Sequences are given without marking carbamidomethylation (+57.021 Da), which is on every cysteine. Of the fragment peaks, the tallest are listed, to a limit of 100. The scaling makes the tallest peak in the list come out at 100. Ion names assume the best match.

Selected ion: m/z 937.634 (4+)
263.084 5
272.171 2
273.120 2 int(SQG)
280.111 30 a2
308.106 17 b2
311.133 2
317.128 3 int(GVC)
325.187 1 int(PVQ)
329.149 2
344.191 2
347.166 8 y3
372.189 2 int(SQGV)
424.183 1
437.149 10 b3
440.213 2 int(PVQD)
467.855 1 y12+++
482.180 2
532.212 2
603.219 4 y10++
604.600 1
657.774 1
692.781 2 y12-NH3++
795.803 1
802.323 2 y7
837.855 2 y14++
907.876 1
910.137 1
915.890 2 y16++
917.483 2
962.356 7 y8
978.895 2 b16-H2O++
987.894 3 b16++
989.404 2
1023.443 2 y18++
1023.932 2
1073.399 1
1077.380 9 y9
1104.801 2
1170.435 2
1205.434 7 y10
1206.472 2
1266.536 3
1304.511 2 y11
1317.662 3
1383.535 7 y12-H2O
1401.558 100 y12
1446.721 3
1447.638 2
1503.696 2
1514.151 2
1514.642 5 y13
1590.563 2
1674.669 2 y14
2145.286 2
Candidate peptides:
1) CFEGCECDDRFLLSQGVCIPVQDCGCTHN(+0.98)GR (0.85)
Mods: deamidation on N29; Chemical formula: C150H231N47O54S6; Calculated mass: 3746.5099 Da; Bond coverage: 14 of 30; Organism: Homo sapiens; Observed mass: 3746.507 Da

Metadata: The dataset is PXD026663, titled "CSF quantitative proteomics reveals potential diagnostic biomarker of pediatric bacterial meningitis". The sample was taken from Homo sapiens. Sample details: material: cerebrospinal fluid. For digestion, trypsin was used. Spectra from Q Exactive. Peaks come from MaxQuant's processed lists, in which most multiply charged fragments are given as 1+.